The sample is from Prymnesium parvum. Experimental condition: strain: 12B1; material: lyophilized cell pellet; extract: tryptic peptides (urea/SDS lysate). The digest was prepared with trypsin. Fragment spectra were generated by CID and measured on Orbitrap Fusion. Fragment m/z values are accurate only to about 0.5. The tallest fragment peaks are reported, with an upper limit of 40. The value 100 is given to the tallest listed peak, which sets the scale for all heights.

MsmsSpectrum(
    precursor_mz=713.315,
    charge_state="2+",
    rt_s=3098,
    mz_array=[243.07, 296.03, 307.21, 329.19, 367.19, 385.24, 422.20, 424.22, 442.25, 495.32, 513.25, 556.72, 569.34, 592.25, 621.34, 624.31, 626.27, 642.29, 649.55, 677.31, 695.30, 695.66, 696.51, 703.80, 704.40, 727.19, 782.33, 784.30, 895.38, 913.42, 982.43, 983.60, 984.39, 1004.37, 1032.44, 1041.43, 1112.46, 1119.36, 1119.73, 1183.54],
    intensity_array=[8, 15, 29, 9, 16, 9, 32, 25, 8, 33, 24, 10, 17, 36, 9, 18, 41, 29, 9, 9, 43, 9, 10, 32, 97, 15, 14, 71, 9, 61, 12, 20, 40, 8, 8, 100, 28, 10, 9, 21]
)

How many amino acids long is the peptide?
14 residues in total.

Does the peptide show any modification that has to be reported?
Yes. To be listed: carbamidomethylation on C13.

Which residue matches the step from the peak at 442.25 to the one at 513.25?
A difference of 71.00 is observed; it matches alanine (A), residue mass 71.04.

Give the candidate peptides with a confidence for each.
{"ELAAGAEGTGFDC[Carbamidomethyl]K": 0.99}

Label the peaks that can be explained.
1041.43: y10 | 704.40: parent-H2O^2 | 784.30: y7 | 913.42: y8 | 626.27: y5 | 984.39: y9 | 592.25: y12^2 | 495.32: b6-H2O | 422.20: y3 | 307.21: y2 | 642.29: b7 | 1112.46: y11 | 424.22: b5-H2O | 513.25: b6 | 1183.54: y12 | 624.31: b7-H2O | 569.34: y4 | 367.19: b4-H2O | 296.03: b3-H2O | 727.19: y6 | 782.33: b9-H2O | 1119.36: b12 | 556.72: y11^2 | 895.38: y8-H2O | 385.24: b4 | 243.07: b2 | 442.25: b5 | 1004.37: b11

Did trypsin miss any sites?
No.

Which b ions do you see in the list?
b2, b4, b5, b6, b7, b11 and b12.

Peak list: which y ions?
y2, y3, y4, y5, y6, y7, y8, y9, y10, y11 and y12.